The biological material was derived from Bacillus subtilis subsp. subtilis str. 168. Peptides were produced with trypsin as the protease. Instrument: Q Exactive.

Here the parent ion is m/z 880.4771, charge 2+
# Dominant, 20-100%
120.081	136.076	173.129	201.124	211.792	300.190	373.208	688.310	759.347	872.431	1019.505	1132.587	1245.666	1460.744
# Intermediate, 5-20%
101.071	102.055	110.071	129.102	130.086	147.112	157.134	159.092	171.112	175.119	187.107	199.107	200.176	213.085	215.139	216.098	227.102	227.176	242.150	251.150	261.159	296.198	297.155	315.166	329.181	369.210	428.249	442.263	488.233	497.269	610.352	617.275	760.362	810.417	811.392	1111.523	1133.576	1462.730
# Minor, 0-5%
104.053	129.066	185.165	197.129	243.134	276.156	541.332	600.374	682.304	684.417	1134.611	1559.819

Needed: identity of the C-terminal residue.
Lysine, i.e. K.

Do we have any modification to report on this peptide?
No reportable modification.

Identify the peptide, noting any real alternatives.
SIVSQLLFLAAEDPEK - confident

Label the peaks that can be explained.
101.071	imm(Q)
102.055	imm(E)
120.081	imm(F)
129.102	y1-H2O
130.086	y1-NH3
147.112	y1
173.129	a2
187.107	internal VS
199.107	internal PE-CO
201.124	b2
213.085	internal DP
216.098	internal SQ
227.102	internal PE
227.176	internal LL
242.150	internal QL
261.159	internal LF
276.156	y2
297.155	internal VSQ-H2O
300.190	b3
315.166	internal VSQ
329.181	internal SQL
369.210	b4-H2O
373.208	y3
428.249	internal IVSQ
442.263	internal SQLL
488.233	y4
497.269	b5-H2O
610.352	b6-H2O
617.275	y5
688.310	y6
759.347	y7
872.431	y8
1019.505	y9
1132.587	y10
1245.666	y11
1460.744	y13
1559.819	y14

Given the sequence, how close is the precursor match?
Error -0.4 ppm vs. calculated m/z 880.4775.

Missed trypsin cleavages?
Missed cleavages: none.